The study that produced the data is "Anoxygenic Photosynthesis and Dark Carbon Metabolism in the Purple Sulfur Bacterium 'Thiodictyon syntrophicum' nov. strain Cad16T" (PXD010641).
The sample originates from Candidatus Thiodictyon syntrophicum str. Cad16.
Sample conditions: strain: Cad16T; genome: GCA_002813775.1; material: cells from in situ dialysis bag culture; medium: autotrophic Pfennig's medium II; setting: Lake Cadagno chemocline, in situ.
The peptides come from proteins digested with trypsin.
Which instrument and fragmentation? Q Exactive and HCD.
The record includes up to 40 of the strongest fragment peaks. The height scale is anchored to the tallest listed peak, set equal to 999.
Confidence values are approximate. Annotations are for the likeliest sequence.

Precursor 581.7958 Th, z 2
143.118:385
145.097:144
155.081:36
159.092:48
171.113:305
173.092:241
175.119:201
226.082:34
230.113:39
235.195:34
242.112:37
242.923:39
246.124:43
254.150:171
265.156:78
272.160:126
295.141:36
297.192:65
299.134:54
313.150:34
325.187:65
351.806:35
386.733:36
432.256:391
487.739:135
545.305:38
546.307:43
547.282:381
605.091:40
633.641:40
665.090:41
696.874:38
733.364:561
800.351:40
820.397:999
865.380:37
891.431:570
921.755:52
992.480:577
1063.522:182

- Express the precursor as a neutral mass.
  Neutral mass = 2 × (m/z − 1.00728) = 1161.577 Da.

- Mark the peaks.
  * 143.118 = a(2)
* 145.097 = internal AT-CO
* 155.081 = internal AT-H2O
* 159.092 = imm(W)
* 171.113 = b(2)
* 173.092 = internal AT
* 175.119 = y(1)
* 254.150 = b(3)-H2O
* 272.160 = b(3)
* 325.187 = b(4)-H2O
* 432.256 = y(4)
* 487.739 = y(9)-H2O++
* 547.282 = y(5)
* 733.364 = y(6)
* 800.351 = b(8)-H2O
* 820.397 = y(7)
* 891.431 = y(8)
* 992.480 = y(9)
* 1063.522 = y(10)

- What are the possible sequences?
  VATASWDSAVR (0.99)

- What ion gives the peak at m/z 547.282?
  The peak at m/z 547.282 belongs to y(5), i.e. the last 5 residues (DSAVR), charge 1+.

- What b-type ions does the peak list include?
  b2 and b3.